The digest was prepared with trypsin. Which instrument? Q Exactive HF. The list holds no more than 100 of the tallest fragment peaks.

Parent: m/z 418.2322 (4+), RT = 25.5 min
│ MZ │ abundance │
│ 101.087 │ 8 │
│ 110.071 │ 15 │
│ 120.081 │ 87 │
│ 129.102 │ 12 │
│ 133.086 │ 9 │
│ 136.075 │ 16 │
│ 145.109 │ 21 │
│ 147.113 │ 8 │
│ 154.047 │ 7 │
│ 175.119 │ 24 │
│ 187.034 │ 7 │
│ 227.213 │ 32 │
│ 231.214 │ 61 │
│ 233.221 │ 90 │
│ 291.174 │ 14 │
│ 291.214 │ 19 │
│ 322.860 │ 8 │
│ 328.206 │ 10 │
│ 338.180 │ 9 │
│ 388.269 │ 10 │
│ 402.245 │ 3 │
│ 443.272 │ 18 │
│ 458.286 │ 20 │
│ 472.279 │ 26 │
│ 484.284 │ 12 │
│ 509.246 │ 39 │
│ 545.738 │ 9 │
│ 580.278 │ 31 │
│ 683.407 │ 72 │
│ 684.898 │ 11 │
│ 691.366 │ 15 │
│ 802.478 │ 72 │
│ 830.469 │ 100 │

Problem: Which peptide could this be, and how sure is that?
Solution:
1) [iTRAQ4plex]-HK[iTRAQ4plex]EFLFAGNYR, probability 99%

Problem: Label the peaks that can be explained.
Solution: 110.07 -> immonium H, 120.08 -> immonium F, 136.08 -> immonium Y, 145.11 -> intact tag, 175.12 -> y(1)+, 338.18 -> y(2)+, 402.25 -> internal-K[iTRAQ4plex]E, 472.28 -> b(5)++, 509.25 -> y(4)+, 580.28 -> y(5)+, 683.41 -> b(3)+, 802.48 -> a(4)+, 830.47 -> b(4)+

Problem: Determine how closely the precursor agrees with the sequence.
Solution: The m/z should be 418.2318 in theory, so the error is +1.0 ppm.